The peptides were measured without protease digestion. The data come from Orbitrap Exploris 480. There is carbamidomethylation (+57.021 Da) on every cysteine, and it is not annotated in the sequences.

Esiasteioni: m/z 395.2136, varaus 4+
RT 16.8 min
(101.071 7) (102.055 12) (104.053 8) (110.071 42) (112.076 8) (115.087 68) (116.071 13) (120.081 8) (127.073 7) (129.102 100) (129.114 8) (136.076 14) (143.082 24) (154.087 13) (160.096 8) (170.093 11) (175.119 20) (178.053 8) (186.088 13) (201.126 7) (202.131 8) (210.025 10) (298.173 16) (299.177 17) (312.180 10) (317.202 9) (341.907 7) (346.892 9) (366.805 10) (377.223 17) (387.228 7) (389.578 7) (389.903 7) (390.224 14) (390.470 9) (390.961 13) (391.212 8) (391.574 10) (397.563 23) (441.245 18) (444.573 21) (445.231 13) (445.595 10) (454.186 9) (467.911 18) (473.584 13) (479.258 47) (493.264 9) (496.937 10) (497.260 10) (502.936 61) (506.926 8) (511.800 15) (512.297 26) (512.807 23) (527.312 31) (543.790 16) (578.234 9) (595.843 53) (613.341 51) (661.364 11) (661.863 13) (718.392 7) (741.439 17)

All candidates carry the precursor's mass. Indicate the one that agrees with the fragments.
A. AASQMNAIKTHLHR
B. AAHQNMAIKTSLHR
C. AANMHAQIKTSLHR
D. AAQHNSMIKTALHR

Pick C, AANMHAQIKTSLHR.

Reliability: 99%
Explained peaks:
imm Q: 101.071
imm M: 104.053
imm H: 110.071
a_2+: 115.087
imm R: 129.114
b_2+: 143.082
y_1+: 175.119
int(AN): 186.088
int(SL): 201.126
y_5-H2O++: 298.173
y_2+: 312.180
precursor-NH3++++: 390.961
precursor-NH3++++ isotope: 391.212
y_10+++: 397.563
y_11+++: 441.245
int(ANMH): 454.186
y_12+++: 479.258
y_13+++: 502.936
y_4+: 512.297
y_9++: 527.312
y_10++: 595.843
y_5+: 613.341
y_11++: 661.364
y_11++ isotope: 661.863
y_12++: 718.392
y_6+: 741.439